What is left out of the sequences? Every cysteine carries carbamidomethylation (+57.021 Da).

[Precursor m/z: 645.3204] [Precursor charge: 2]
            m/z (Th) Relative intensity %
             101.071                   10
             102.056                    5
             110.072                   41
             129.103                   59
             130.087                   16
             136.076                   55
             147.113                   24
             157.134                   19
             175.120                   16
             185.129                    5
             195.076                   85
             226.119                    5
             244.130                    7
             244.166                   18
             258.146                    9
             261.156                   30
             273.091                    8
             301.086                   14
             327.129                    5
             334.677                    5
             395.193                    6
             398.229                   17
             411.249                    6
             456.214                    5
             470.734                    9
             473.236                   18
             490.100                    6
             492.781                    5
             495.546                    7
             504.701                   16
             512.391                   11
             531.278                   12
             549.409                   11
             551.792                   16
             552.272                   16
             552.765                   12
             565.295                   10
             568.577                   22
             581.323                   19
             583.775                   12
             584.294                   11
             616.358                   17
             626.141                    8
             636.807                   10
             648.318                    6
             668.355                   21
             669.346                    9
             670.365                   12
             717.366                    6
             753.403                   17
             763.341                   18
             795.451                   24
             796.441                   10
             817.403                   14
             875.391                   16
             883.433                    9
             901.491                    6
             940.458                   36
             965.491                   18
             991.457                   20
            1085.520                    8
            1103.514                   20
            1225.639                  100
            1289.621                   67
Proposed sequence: RGPM(+15.99)LVM(+15.99)PDNK
Estimated confidence: very likely, 90%
Modified residues: oxidation on M4 and oxidation on M7
Theoretical neutral mass: 1288.6268 Da
Matched intensity: 18%
Bond coverage: 4 of 10
Protein: Large ribosomal subunit protein uL4 (RPL4, P49669)
Protein's organism: Trypanosoma brucei
Order not shown by the fragments: R1-V6, P8-D9
Peak annotations:
129.103	y1-H2O
130.087	y1-NH3
147.113	y1
244.130	y2-NH3
261.156	y2
456.214	y4-NH3
473.236	y4
636.807	precursor-NH3++
670.365	b6
817.403	b7
965.491	b9-CH4SO

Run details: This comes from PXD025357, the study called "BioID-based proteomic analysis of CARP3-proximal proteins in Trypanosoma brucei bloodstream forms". Organism of origin: Trypanosoma brucei. Conditions of this sample: material: cells; time: bloodstream form. The enzyme used for digestion was trypsin. The experiment used Q Exactive as its mass spectrometer. These are deconvoluted peaks, so an ion of higher charge, the precursor included, can appear at its 1+ m/z.